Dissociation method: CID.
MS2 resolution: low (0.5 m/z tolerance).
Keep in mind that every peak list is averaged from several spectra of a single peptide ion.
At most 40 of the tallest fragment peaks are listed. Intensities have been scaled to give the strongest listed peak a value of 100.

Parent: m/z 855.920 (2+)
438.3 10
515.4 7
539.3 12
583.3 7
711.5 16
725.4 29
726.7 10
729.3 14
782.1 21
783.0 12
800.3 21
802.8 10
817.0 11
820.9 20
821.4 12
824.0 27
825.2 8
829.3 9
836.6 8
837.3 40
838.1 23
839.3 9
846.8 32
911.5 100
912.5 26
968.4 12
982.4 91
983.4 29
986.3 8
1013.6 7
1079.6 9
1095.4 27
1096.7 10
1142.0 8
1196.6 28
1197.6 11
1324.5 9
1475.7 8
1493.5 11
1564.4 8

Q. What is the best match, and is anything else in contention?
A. VSEAQTLAGEWTGYAK (confidence 99%)

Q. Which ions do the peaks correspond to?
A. 438.3 -> y4; 515.4 -> b5; 539.3 -> y5; 711.5 -> b7-H2O; 725.4 -> y6; 729.3 -> b7; 800.3 -> b8; 836.6 -> y7-H2O; 837.3 -> y7-NH3; 846.8 -> prec-H2O^2; 911.5 -> y8; 912.5 -> y8 M+1; 968.4 -> b10-H2O; 982.4 -> y9; 983.4 -> y9 M+1; 986.3 -> b10; 1095.4 -> y10; 1196.6 -> y11; 1197.6 -> y11 M+1; 1324.5 -> y12; 1475.7 -> b14-H2O; 1493.5 -> b14

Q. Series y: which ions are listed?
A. y4, y5, y6, y8, y9, y10, y11 and y12.

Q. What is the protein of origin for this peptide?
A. Cytoskeletal signaling protein slm1 (slm1, O94447), residues 256 to 271.